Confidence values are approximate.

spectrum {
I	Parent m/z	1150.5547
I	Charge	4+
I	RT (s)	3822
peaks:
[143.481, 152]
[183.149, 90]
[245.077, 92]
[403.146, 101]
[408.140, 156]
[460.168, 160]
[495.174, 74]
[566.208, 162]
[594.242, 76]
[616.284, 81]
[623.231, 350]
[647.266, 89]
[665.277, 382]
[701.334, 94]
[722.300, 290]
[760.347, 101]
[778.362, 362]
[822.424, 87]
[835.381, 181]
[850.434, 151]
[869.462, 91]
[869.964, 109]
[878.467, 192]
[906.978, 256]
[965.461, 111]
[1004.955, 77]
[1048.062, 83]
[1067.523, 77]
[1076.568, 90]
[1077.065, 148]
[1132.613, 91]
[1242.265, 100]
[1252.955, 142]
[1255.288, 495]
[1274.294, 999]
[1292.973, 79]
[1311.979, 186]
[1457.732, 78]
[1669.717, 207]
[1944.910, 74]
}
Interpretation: ASDEYVLPPLEANDLDEHLIGK(+58.01)LPIEPNEM(+15.99)DQTLANMFDK (confidence 25%); ASDEYVLPPLEANDLDEHLIGK(+58.01)LPIEPNEMDQTLANM(+15.99)FDK (confidence 5%)
The site of the modification is ambiguous.
Neutral mass: 4598.190 Da
Annotated peaks for the first candidate:
b(4): 403.15
internal DEY: 408.14
internal SDEY: 495.17
b(5): 566.21
b(6)-18: 647.27
b(6): 665.28
b(7)-18: 760.35
b(7): 778.36
b(18)(2+): 1004.96
y(9): 1067.52
y(32)(3+): 1242.27
y(14): 1669.72
y(17)-64: 1944.91

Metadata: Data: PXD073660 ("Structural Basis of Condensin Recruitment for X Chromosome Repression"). Taxon: Caenorhabditis elegans. Recorded for this sample: treatment: BS3 cross-linking; dose: 0.5 mM BS3; extract: in-gel trypsin digest of cross-linked bands. enzyme=trypsin. Which instrument? Orbitrap Ascend.